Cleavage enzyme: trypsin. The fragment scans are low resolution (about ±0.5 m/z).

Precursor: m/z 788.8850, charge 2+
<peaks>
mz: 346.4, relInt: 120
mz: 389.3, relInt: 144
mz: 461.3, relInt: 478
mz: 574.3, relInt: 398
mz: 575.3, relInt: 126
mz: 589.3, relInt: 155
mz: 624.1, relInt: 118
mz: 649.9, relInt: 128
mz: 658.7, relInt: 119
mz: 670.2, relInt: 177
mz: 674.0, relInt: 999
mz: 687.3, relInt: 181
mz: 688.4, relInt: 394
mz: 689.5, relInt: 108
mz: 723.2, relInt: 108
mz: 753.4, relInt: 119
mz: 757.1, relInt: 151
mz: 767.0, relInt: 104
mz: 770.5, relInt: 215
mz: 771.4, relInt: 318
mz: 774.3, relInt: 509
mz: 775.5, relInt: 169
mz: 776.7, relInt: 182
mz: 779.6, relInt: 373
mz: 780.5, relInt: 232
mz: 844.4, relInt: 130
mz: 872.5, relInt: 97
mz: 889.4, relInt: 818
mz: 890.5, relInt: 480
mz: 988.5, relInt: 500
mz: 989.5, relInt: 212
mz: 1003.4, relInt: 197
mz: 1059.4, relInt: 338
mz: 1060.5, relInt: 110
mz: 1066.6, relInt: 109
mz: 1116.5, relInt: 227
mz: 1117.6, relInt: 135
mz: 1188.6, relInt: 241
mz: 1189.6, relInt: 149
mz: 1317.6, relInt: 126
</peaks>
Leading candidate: M[+15.9949]LQEAVDSLIDNGR
Conf.: 0.99
Other possibilities: none found
Calculated monoisotopic mass: 1575.7563 Da
Share of listed intensity explained: 65%
Bond coverage: 9 of 13
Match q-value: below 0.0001
Neutral mass: 1575.755 Da
Order not fixed by the main ion series: M1-Q3, N12-R14
Labelled peaks: {"y(3)": 346.4, "b(3)": 389.3, "y(4)": 461.3, "y(5)": 574.3, "y(5) isotope": 575.3, "b(5)": 589.3, "b(6)-H2O": 670.2, "y(6)": 687.3, "b(6)": 688.4, "b(6) isotope": 689.5, "y(7)": 774.3, "y(7) isotope": 775.5, "prec-H2O^2": 779.6, "b(8)-H2O or y(8)-NH3": 872.5, "y(8)": 889.4, "y(9)": 988.5, "y(9) isotope": 989.5, "b(9)": 1003.4, "y(10)": 1059.4, "y(10) isotope": 1060.5, "b(10)": 1116.5, "b(10) isotope": 1117.6, "y(11)": 1188.6, "y(11) isotope": 1189.6, "a(12)": 1317.6}